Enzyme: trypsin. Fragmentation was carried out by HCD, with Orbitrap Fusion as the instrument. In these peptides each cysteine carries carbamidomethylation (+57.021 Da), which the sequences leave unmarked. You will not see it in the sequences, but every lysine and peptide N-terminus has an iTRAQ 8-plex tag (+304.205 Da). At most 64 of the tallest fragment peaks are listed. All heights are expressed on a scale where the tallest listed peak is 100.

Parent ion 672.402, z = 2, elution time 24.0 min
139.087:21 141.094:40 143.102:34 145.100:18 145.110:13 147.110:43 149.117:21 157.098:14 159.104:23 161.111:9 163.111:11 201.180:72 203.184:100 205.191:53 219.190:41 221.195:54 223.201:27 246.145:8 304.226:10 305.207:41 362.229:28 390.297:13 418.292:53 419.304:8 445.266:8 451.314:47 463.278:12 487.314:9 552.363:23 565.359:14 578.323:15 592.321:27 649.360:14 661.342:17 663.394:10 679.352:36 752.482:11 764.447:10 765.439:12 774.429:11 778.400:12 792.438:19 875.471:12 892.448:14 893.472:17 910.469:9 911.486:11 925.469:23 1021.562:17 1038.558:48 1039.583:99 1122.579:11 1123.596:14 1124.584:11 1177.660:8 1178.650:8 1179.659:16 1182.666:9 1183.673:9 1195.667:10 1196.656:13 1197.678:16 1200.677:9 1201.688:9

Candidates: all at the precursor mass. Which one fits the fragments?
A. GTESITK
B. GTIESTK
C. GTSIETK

Result: A, GTESITK. In terms of matched b and y ions, the counts are 9 for A, 6 for B and 7 for C.

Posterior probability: 0.99
Labelled peaks: y1 451.314 | b4 679.352 | b1 362.229 | b3 592.321 | y2 552.363 | b5 792.438 | b6 893.472 | b4-H2O 661.342 | b6-H2O 875.471 | b2 463.278 | b5-H2O 774.429 | y4 752.482 | prec-H2O++ 663.394 | b2-H2O 445.266